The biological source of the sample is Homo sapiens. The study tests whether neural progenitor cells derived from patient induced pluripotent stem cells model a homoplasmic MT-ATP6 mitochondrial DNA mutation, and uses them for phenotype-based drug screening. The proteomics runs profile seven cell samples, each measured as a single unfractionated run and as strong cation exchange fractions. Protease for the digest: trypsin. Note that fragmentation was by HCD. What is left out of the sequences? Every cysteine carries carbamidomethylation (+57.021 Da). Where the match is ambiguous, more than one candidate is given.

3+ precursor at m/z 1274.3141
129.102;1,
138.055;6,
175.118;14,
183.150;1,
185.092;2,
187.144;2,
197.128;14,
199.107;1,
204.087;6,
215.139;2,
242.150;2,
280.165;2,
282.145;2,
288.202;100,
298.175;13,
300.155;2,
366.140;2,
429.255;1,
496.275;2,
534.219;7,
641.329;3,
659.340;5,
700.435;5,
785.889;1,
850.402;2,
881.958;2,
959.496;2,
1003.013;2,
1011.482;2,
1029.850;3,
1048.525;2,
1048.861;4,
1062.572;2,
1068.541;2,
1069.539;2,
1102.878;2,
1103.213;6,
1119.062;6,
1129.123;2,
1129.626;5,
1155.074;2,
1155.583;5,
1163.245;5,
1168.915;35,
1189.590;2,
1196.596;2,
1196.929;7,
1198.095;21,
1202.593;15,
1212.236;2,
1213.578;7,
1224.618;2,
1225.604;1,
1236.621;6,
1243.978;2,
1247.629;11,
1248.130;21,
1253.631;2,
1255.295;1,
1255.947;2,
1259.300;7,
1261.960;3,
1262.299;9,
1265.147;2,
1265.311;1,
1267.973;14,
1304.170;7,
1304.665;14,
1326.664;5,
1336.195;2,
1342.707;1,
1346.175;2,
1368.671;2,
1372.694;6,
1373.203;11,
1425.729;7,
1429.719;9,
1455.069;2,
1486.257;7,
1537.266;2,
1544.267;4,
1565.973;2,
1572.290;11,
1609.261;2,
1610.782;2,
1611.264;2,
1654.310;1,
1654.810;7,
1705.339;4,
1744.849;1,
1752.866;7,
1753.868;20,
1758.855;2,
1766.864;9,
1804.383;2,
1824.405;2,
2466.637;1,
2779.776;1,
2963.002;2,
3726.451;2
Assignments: y(1) = 175.118 | y(2) = 288.202 | y(17)++ = 959.496 | y(18)++ = 1003.013 | y(19)++ = 1068.541 | y(20)++ = 1119.062 | y(22)++ = 1198.095 | y(23)++ = 1247.629 | y(24)++ = 1304.170 | y(25)++ = 1372.694 | y(26)++ = 1429.719 | y(27)++ = 1486.257 | y(29)++ = 1572.290 | y(32)++ = 1752.866 | y(32)+++ = 1168.915 | y(33)+++ = 1202.593 | b(2) = 215.139 | b(11) = 1213.578 | b(12) = 1326.664 | b(13) = 1425.729 | b(33)++ = 1766.864 | y(15)-NH3 = 1744.849 | y(22)-NH3++ = 1189.590 | b(2)-H2O = 197.128 | b(3)-H2O = 298.175 | b(5)-H2O = 496.275 | b(6)-H2O = 659.340 | a(2) = 187.144 | prec-H2O+++ = 1267.973 | internal TP = 199.107 | internal QL = 242.150 | internal TTP-H2O = 282.145 | internal TTP = 300.155 | internal PTYGD = 534.219 | y(23)++ isotope = 1248.130 | y(24)++ isotope = 1304.665 | y(25)++ isotope = 1373.203
Ranking:
  LTTPTYGDLNHLVSATMSGVTTCLRFPGQLNADLR isolated at M+1	90%
Formula: C165H267N47O53S2
Calculated monoisotopic mass: 3818.9084 Da
Matched intensity: 68%
Bond coverage: 15 of 34